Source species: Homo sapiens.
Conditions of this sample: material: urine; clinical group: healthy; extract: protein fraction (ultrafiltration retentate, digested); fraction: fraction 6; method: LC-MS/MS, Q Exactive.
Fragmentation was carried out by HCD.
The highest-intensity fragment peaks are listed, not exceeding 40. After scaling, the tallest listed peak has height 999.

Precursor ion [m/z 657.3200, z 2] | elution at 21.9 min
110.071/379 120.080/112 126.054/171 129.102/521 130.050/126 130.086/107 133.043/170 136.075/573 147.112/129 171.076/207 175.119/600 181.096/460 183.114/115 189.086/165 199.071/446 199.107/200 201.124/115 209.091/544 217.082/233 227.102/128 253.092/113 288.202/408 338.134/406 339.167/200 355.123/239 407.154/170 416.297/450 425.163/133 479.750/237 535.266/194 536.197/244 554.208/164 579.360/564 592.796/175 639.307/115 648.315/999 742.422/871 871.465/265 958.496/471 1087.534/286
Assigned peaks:
  175.119 y1 +R
  288.202 y2 +L
  416.297 y3 +K
  579.360 y4 +Y
  742.422 y5 +Y
  871.465 y6 +E
  958.496 y7 +S
  479.750 y7^2
  1087.534 y8 +E
  592.796 y9^2 +P
  227.102 b2 +EP
  535.266 y8-H2O^2
  209.091 b2-H2O
  338.134 b3-H2O
  425.163 b4-H2O
  554.208 b5-H2O
  199.107 a2
  648.315 p-H2O^2
  189.086 internal ES-CO
  199.071 internal ES-H2O
  217.082 internal ES
  136.075 imm(Y)
First choice: EPESEYYKLR
How sure: 0.99
Modified residues: none | Theoretical neutral mass: 1312.6299 Da | Precursor mass error: -3.4 ppm | Explained intensity: 70% | Bond coverage: 9 of 9 | Organism: Homo sapiens | Neutral mass: 1312.625 Da | Order not fixed by the main ion series: none